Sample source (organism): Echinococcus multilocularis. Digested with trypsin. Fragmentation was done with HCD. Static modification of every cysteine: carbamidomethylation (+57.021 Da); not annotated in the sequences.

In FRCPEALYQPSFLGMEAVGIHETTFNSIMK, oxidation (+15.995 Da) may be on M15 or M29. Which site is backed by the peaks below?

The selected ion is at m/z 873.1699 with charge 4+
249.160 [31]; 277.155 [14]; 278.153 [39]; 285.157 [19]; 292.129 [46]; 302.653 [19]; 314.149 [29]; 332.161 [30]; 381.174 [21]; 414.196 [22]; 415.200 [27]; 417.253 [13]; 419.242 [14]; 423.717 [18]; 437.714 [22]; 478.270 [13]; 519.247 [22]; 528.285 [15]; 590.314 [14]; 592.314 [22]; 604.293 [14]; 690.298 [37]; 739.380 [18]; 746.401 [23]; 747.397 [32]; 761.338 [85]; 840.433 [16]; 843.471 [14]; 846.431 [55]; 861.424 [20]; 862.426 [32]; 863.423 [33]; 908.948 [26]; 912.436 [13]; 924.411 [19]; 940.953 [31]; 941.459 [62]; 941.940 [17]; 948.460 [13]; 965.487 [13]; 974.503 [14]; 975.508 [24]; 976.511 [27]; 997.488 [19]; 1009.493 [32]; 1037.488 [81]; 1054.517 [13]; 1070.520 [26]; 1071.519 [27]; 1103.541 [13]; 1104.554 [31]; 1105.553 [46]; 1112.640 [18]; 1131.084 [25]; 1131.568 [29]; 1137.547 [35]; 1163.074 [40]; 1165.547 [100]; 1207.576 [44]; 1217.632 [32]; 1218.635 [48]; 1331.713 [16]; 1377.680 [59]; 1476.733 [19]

FRCPEALYQPSFLGM(ox)EAVGIHETTFNSIMK, modified at M15. A modification at M15 accounts for y2 at 278.153, y10 at 1207.576 and y12 at 1377.680, whereas one at M29 does not.

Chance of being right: 0.99
Fragment matches:
* 278.153 = y2
* 478.270 = y4
* 592.314 = y5
* 739.380 = y6
* 840.433 = y7
* 1070.520 = y9
* 1207.576 = y10
* 604.293 = y10++
* 1377.680 = y12
* 912.436 = y16++
* 940.953 = y17++
* 997.488 = y18++
* 1163.074 = y21++
* 1009.493 = y27+++
* 690.298 = b5
* 761.338 = b6
* 381.174 = b6++
* 437.714 = b7++
* 1037.488 = b8
* 519.247 = b8++
* 1165.547 = b9
* 1071.519 = b28+++
* 908.948 = y17-CH4SO++
* 965.487 = y18-CH4SO++
* 1137.547 = a9
* 249.160 = internal LY-CO
* 277.155 = internal LY
* 292.129 = internal YQ
* 314.149 = internal PSF-H2O
* 332.161 = internal PSF
* 941.459 = y17++ isotope